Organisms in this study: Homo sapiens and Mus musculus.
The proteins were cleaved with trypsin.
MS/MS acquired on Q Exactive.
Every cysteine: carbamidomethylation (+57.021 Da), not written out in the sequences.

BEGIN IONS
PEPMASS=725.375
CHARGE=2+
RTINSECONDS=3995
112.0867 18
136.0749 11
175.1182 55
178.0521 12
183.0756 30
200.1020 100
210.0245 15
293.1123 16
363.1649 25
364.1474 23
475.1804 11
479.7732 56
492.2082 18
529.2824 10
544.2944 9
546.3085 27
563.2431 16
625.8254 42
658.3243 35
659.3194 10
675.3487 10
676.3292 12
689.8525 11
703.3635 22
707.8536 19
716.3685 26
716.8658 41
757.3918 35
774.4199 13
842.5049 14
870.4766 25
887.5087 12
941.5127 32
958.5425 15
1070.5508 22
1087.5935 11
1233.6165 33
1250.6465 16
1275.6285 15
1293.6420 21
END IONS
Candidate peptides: {"AQYEALVETNRR": "99%"}
Modified residues: none | Elemental formula: C61H100N20O21 | Intensity explained: 83% | Precursor neutral mass: 1448.735 Da | Stretches of unproven order: T9-R11
Peak annotations:
112.0867  immonium R-17
136.0749  immonium Y
175.1182  y1
183.0756  b2-17
200.1020  b2
293.1123  internal YE
363.1649  b3
364.1474  internal YEA
475.1804  b4-17
479.7732  y8(2+)
492.2082  b4
529.2824  y4-17
544.2944  y9(2+)
546.3085  y4
563.2431  b5
625.8254  y10(2+)
675.3487  y5
676.3292  b6
689.8525  y11(2+)
716.3685  parent-18(2+)
716.8658  parent-17(2+)
757.3918  b7-18
774.4199  y6
870.4766  y7-17
887.5087  y7
941.5127  y8-17
958.5425  y8
1070.5508  y9-17
1233.6165  y10-17
1250.6465  y10
1275.6285  b11